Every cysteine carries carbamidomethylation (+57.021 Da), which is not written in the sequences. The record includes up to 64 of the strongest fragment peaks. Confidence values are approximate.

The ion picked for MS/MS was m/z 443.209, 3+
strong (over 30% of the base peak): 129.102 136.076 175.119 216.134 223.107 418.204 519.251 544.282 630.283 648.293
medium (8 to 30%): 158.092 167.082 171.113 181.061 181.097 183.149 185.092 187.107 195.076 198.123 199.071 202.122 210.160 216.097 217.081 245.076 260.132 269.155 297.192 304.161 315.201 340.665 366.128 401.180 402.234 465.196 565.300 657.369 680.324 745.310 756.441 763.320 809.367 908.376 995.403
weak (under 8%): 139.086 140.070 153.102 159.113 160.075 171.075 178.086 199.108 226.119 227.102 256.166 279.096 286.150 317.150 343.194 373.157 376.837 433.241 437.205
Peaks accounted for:
- y1 +R, 175.119
- y2 +E, 304.161
- y3 +N, 418.204
- y4 +T, 519.251
- y4++, 260.132
- y5 +E, 648.293
- y6 +D, 763.320
- b2 +SK, 216.134
- b3 +V, 315.201
- b4 +S, 402.234
- b5 +Y, 565.300
- b6 +D, 680.324
- b6++, 340.665
- b7 +E, 809.367
- y1-NH3, 158.092
- y2-H2O, 286.150
- y3-NH3, 401.180
- y5-H2O, 630.283
- y6-H2O, 745.310
- y6-H2O++, 373.157
- y7-H2O, 908.376
- y8-H2O, 995.403
- b2-H2O, 198.123
- b2-NH3, 199.108
- b3-H2O, 297.192
- precursor-H2O+++, 437.205
- int VS-CO, 159.113
- int VS, 187.107
- int TN, 216.097
- int DE-CO, 217.081
- int DE, 245.076
- int YD, 279.096
- int SYD, 366.128
- int VSYD, 465.196
- imm. Y, 136.076
Ranking: {"SKVSYDETNER": 0.99}
Modified residues: none
Monoisotopic mass: 1326.6052 Da
Bonds covered: 9 of 10
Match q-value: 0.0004
From protein: Mammalian ependymin-related protein 1 (MGAL_10B074171, A0A8B6D8H6)
Location: 44-54
Species: Mytilus galloprovincialis
Precursor neutral mass: 1326.605 Da

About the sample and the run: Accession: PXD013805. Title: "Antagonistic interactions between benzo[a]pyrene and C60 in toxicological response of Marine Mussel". Sample organism: Mytilus galloprovincialis. Experimental condition: material: digestive gland. The peptides come from proteins digested with trypsin. Spectra were acquired on LTQ Orbitrap Velos.